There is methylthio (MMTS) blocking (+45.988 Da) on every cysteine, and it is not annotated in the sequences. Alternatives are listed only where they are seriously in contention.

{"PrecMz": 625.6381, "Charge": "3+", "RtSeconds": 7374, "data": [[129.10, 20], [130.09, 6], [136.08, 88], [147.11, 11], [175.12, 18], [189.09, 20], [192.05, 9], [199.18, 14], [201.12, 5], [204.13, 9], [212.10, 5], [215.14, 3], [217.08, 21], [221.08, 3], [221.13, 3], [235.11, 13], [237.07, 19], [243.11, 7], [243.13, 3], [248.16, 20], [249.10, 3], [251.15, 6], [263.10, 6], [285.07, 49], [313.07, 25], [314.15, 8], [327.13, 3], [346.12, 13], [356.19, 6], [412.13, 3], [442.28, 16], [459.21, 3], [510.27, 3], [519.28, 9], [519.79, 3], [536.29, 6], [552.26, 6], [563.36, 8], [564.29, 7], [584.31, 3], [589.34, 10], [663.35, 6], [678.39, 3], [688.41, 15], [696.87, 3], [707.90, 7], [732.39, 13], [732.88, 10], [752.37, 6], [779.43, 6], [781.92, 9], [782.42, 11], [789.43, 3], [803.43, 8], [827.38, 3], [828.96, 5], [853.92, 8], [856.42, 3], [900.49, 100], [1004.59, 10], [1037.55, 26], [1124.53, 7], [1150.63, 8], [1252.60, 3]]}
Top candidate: YCVANQLHPDVFPAVR - 0.99
Mass error: -2.3 ppm | Cleavages seen: 12 of 15 | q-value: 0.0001 | Protein's organism: Saccharomyces cerevisiae | Observed mass: 1873.892 Da | Order taken from the database: N5-Q6, P13-V15
Peak annotations: Imm-Y (136.08); y_1 (175.12); internal NQ (243.11); internal LH (251.15); a_2 (285.07); b_2 (313.07); internal ANQ (314.15); internal NQL (356.19); b_3 (412.13); y_4 (442.28); y_9-H2O++ (510.27); y_9++ (519.28); y_5 (589.34); y_6 (688.41); y_12++ (696.87); y_13++ (732.39); y_14++ (781.92); y_14++ M+1 (782.42); y_7 (803.43); y_15++ (856.42); y_8 (900.49); y_9 (1037.55); y_10 (1150.63)

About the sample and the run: The sample originates from Saccharomyces cerevisiae. Conditions of this sample: material: whole cell lysate, affinity pulldown eluate; medium: YPD; time: mid-exponential phase. The peptides come from proteins digested with trypsin. The peptides were measured on Q Exactive.